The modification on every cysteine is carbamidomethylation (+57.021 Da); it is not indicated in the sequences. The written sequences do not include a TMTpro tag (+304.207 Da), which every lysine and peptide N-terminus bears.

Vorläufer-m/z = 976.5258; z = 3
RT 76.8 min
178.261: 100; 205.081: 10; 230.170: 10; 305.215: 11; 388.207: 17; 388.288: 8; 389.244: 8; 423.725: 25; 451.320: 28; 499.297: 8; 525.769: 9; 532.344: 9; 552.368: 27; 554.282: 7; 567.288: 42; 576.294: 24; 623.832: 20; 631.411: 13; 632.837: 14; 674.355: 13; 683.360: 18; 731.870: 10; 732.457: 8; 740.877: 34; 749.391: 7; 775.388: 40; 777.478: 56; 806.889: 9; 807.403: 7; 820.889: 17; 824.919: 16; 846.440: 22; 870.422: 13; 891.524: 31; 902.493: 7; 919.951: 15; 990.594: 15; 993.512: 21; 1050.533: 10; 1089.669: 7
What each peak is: 451.320 = y1+; 552.368 = y2+; 777.478 = y4+; 389.244 = y4++; 891.524 = y5+; 990.594 = y6+; 1089.669 = y7+; 499.297 = b2+; 388.207 = b4++; 846.440 = b5+; 423.725 = b5++; 993.512 = b6+; 1050.533 = b7+; 525.769 = b7++; 576.294 = b8++; 632.837 = b9++; 683.360 = b10++; 740.877 = b11++; 820.889 = b12++; 870.422 = b13++; 919.951 = b14++; 567.288 = b8-H2O++; 623.832 = b9-H2O++; 674.355 = b10-H2O++; 731.870 = b11-H2O++; 305.215 = intact tag
Sequences that fit:
1) GHFEAFGTLTDCVVVVNPQTK | very high
Mods: only the fixed ones; Mass error: +1.6 ppm; Intensity explained: 67%; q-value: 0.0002; Protein match: Heterogeneous nuclear ribonucleoprotein A0 (Hnrnpa0, Q9CX86); Species: Mus musculus; Precursor neutral mass: 2926.556 Da; Order not shown by the fragments: G1-H2, F3-E4, P18-Q19

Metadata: In terms of species, the sample is from Mus musculus. Experimental condition: material: heart. The digestion used trypsin. MS2 spectra: HCD, acquired on Orbitrap Fusion Lumos.